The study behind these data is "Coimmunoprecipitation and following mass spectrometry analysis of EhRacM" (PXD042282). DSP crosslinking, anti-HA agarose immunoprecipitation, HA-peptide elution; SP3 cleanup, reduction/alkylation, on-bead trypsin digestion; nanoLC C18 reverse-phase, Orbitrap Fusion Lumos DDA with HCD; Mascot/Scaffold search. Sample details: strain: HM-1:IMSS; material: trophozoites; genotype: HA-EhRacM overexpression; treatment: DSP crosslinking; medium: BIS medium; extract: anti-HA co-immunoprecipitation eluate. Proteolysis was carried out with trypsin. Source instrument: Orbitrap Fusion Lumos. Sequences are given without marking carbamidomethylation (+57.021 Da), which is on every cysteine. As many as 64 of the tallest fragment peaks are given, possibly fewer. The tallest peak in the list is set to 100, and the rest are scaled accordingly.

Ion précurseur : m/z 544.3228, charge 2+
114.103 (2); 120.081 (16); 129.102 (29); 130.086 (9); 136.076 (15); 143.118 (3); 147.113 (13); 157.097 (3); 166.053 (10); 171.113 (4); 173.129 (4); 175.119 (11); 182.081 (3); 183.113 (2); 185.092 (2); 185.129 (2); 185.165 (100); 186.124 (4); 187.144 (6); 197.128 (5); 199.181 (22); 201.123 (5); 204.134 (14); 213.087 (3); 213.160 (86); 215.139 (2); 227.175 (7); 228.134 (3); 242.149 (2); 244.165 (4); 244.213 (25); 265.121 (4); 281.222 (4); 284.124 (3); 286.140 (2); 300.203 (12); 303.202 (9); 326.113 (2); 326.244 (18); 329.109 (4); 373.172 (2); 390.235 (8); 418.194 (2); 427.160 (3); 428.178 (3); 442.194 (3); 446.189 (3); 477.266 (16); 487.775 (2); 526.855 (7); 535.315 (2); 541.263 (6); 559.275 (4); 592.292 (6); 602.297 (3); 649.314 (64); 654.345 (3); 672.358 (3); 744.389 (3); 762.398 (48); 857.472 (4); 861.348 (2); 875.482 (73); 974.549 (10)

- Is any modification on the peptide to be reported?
  No modification to report.

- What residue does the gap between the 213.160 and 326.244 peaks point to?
  The gap comes to 113.084. The residue that fits is leucine or isoleucine (L/I), residue mass 113.084.

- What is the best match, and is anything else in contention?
  - IVLLGDSSVGK (good)

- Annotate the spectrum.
  147.113: y1 | 204.134: y2 | 303.202: y3 | 390.235: y4 | 477.266: y5 | 592.292: y6 | 649.314: y7 | 762.398: y8 | 875.482: y9 | 974.549: y10 | 487.775: y10 2+ | 213.160: b2 | 326.244: b3 | 129.102: y1-H2O | 130.086: y1-NH3 | 186.124: y2-H2O | 744.389: y8-H2O | 857.472: y9-H2O | 185.165: a2 | 535.315: parent-H2O 2+ | 143.118: int(LG-CO) | 157.097: int(VG) | 171.113: int(LG) | 199.181: int(LL-CO) | 227.175: int(LL) | 286.140: int(LGD) | 373.172: int(LGDS)

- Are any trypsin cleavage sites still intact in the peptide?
  Zero.

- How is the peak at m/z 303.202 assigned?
  m/z 303.202 represents y3, namely the last 3 residues (VGK), charge 1+.